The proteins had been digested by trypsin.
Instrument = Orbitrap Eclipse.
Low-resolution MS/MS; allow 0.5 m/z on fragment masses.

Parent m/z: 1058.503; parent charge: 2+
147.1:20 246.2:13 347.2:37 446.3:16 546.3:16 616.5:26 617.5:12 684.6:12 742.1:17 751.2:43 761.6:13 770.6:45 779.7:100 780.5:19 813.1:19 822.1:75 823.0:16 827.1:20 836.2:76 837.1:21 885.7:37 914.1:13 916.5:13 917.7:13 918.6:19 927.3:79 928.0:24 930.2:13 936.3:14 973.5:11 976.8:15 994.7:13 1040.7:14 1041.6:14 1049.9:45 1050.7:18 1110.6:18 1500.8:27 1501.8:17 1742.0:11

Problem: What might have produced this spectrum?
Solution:
1. EEMRPSGEGHSSTDGLVTVK (very high)

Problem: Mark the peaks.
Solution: 147.1 [y1]; 246.2 [y2]; 347.2 [y3]; 446.3 [y4]; 616.5 [y6]; 546.3 [b4]; 916.5 [b8]; 973.5 [b9]; 1110.6 [b10]; 1500.8 [b14]; 751.2 [b14++]; 779.7 [b15++]; 836.2 [b16++]; 885.7 [b17++]; 936.3 [b18++]; 1049.9 [p-H2O++]; 617.5 [y6 isotope]; 1501.8 [b14 isotope]

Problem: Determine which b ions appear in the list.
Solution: b4, b8, b9, b10, b14, b15, b16, b17 and b18.